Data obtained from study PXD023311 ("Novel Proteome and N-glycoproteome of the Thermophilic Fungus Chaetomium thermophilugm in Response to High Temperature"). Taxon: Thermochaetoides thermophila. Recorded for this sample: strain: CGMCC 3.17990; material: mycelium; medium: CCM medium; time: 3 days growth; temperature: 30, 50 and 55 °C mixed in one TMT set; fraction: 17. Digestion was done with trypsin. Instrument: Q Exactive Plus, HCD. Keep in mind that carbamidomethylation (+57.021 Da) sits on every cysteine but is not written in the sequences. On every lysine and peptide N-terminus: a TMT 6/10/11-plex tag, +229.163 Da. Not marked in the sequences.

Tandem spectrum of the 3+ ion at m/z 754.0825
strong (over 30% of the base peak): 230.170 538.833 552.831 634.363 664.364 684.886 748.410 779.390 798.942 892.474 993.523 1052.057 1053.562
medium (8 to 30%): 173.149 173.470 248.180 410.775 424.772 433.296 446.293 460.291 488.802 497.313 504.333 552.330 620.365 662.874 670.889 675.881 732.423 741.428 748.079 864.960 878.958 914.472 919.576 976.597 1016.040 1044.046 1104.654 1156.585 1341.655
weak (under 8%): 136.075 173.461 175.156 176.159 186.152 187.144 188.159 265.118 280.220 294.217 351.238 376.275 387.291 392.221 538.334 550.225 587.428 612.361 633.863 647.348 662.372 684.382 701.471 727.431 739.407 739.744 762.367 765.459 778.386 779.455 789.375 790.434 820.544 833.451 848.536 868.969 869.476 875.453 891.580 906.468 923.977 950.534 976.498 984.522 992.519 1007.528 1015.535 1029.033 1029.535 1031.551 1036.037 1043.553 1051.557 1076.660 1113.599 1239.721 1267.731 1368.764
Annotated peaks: no assignments
Peptide call: no confident match